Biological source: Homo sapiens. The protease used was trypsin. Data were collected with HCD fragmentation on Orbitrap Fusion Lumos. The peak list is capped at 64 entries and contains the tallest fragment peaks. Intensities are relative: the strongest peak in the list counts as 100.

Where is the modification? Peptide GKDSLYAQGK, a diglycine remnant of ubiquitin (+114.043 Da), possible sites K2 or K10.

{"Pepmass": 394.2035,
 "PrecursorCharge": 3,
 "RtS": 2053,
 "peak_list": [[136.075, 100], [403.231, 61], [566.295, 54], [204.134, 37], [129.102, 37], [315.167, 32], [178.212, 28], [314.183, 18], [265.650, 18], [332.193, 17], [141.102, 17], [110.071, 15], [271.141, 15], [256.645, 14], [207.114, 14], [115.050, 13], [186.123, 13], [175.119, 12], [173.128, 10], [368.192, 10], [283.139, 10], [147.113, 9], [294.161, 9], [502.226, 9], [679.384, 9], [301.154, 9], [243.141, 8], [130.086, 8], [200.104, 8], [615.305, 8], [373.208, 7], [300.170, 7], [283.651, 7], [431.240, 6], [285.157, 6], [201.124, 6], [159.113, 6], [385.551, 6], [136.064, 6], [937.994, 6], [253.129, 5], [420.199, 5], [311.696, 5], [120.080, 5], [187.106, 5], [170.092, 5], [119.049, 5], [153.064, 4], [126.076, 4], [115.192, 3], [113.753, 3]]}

Assigned site K2: GK(+114.04)DSLYAQGK. The observation of y2 at 204.134, y4 at 403.231 and y5 at 566.295 is consistent with K2 and inconsistent with K10.

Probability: 99%
Annotated peaks: 147.113 [y1] | 204.134 [y2] | 332.193 [y3] | 403.231 [y4] | 566.295 [y5] | 283.651 [y5++] | 679.384 [y6] | 300.170 [b2] | 502.226 [b4] | 615.305 [b5] | 129.102 [y1-H2O] | 130.086 [y1-NH3] | 186.123 [y2-H2O] | 187.106 [y2-NH3] | 314.183 [y3-H2O] | 315.167 [y3-NH3] | 283.139 [b2-NH3] | 173.128 [SL-CO internal] | 200.104 [AQ internal] | 201.124 [SL internal] | 136.075 [imm. Y]